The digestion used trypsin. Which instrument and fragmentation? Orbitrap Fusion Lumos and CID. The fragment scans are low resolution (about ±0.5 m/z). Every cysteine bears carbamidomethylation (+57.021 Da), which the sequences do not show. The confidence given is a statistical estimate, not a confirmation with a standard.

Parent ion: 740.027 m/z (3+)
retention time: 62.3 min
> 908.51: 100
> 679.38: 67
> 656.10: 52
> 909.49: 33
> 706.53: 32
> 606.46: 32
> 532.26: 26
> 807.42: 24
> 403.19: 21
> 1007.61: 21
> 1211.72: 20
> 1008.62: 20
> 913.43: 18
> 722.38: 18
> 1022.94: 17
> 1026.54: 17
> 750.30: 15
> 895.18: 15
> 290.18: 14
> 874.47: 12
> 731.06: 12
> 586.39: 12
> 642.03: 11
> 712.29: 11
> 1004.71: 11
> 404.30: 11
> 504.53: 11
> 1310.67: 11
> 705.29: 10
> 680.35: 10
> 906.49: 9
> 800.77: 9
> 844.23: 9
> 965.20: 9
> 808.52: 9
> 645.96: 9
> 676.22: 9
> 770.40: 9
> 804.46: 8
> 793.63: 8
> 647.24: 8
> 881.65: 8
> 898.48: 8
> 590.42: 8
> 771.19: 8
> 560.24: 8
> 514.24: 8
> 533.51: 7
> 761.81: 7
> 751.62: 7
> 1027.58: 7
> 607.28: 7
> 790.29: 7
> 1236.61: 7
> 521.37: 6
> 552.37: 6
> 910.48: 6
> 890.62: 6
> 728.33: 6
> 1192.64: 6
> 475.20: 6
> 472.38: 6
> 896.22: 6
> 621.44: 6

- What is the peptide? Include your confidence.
  1. KAEYEEYLGQVTQFELDR (confidence 99%)

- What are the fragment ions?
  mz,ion
290.18,y2+
403.19,y3+
475.20,b4-NH3+
504.53,y8++
532.26,y4+
606.46,b10++
621.44,b5+
656.10,b11++
679.38,y5+
680.35,y5+ isotope
706.53,b12++
722.38,a6+
750.30,b6+
770.40,b13++
807.42,y6+
808.52,y6+ isotope
844.23,b14++
890.62,y7-H2O+
908.51,y7+
909.49,y7+ isotope
913.43,b7+
965.20,b16++
1007.61,y8+
1022.94,b17++
1026.54,b8+
1027.58,b8+ isotope
1192.64,y10+
1211.72,b10+
1310.67,b11+

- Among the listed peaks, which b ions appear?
  b5, b6, b7, b8, b10, b11, b12, b13, b14, b16 and b17.

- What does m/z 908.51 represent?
  At m/z 908.51 the ion is y7+, which denotes the last 7 residues (TQFELDR), charge 1+.

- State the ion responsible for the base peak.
  Peak at m/z 908.51, assigned y7+: the last 7 residues (TQFELDR), charge 1+.

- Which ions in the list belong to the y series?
  y2, y3, y4, y5, y6, y7, y8 and y10.